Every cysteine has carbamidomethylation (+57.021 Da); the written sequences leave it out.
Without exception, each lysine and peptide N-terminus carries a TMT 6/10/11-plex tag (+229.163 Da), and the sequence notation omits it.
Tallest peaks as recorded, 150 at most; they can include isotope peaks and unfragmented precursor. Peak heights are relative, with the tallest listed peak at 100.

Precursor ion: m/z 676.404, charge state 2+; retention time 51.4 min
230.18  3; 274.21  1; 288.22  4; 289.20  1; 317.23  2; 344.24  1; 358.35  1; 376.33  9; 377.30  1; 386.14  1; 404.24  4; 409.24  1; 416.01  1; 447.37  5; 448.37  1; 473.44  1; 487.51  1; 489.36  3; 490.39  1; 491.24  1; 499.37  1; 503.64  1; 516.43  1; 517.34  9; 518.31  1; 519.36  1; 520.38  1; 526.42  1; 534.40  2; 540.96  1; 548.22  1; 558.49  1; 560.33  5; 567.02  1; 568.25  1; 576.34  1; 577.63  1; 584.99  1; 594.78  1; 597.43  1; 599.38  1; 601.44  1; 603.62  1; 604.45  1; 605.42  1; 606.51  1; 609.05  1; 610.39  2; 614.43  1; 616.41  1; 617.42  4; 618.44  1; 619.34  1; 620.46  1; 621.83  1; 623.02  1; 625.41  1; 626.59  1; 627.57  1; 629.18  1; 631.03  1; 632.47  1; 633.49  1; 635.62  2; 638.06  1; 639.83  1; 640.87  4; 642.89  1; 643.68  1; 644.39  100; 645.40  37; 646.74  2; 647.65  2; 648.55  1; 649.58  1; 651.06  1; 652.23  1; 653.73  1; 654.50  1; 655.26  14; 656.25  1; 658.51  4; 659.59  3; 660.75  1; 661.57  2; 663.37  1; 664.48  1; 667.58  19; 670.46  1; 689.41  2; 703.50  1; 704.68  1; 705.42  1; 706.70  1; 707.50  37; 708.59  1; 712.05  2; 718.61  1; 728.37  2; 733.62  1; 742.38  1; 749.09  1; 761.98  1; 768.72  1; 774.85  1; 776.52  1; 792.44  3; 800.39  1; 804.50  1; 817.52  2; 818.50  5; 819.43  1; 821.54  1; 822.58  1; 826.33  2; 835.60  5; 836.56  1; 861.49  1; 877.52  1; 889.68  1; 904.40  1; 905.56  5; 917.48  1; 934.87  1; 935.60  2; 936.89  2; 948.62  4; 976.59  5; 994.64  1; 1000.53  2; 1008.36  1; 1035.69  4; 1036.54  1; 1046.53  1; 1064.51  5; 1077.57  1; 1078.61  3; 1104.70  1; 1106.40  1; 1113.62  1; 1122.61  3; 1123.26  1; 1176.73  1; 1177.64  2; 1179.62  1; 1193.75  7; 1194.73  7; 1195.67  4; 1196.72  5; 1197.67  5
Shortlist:
  SSLQPYAK | 99%
PTMs: only the fixed ones; Monoisotopic mass: 1350.7913 Da; Bond coverage: 7 of 7; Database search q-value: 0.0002; Stretches of unproven order: none
Assignments: 317.23 b1, 376.33 y1 or a2, 404.24 b2, 447.37 y2, 448.37 y2 iso1, 489.36 a3, 517.34 b3, 518.31 b3 iso1, 610.39 y3, 617.42 a4, 667.58 prec-H2O++, 707.50 y4, 708.59 y4 iso1, 817.52 y5-H2O, 818.50 y5-NH3, 819.43 y5-NH3 iso1, 835.60 y5, 836.56 y5 iso1, 905.56 b6, 976.59 b7, 1035.69 y7, 1036.54 y7 iso1

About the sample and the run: Sample origin: Homo sapiens. Digestion enzyme: trypsin. The measurements used Orbitrap Fusion Lumos as the mass spectrometer and CID for fragmentation. MS2 resolution: low (0.5 m/z tolerance).